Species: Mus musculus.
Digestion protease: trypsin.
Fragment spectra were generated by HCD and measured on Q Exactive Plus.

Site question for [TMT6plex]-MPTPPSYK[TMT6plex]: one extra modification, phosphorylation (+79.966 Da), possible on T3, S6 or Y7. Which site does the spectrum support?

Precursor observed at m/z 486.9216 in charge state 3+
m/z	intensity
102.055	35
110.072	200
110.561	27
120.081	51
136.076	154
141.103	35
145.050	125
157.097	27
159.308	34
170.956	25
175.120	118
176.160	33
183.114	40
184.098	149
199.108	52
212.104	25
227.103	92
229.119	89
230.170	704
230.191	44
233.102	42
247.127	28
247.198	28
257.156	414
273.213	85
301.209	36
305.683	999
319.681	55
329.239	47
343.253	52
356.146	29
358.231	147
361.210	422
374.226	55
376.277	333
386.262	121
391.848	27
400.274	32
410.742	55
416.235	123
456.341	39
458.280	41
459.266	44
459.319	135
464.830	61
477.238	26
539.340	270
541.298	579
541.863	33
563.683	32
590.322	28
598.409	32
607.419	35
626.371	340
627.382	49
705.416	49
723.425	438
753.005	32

Placement on T3 fits y5 2+ at 410.742, y3 at 626.371 and y4 at 723.425; placement on S6 does not. With the modification on T3 there is a fit to y2 at 539.340, y3 at 626.371 and y4 at 723.425; with it on Y7 there is not. The residue carrying it is T3: [TMT6plex]-MPT[Phospho]PPSYK[TMT6plex].

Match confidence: secure
Marked peaks: 136.076 immonium Y | 230.170 whole tag | 361.210 b1 | 376.277 y1 | 410.742 y5 2+ | 539.340 y2 | 541.298 b3-H3PO4 | 626.371 y3 | 705.416 y4-H2O | 723.425 y4